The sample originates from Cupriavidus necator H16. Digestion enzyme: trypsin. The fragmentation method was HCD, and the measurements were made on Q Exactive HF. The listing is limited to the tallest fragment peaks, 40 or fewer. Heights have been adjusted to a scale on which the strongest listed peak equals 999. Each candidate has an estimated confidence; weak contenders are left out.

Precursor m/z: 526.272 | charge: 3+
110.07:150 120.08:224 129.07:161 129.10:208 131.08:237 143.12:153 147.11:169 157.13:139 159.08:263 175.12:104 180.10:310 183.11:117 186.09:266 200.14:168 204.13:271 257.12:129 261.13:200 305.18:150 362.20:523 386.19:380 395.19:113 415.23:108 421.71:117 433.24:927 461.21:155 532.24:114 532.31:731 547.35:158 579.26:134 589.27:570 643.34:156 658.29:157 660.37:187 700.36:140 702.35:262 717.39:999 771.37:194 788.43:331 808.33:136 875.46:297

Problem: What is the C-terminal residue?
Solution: Lysine, symbol K.

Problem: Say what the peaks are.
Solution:
- 129.07: int AG
- 129.10: y1-H2O
- 131.08: int SA-CO
- 147.11: y1
- 159.08: int SA
- 186.09: int GQ
- 204.13: y2
- 257.12: int AGQ
- 261.13: b2
- 305.18: y3
- 362.20: y4
- 415.23: y5-H2O
- 433.24: y5
- 461.21: b4
- 532.24: b5
- 532.31: y6
- 589.27: b6
- 643.34: y7-NH3
- 660.37: y7
- 700.36: y8-NH3
- 702.35: b7
- 717.39: y8
- 771.37: b8-H2O
- 788.43: y9
- 875.46: y10

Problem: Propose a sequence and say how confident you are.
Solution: LM(ox)AEAGLSAGQVAGTGK
Confidence in the match: 0.99
Could also be: -

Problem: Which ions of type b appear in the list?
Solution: b2, b4, b5, b6 and b7.

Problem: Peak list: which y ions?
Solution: y1, y2, y3, y4, y5, y6, y7, y8, y9 and y10.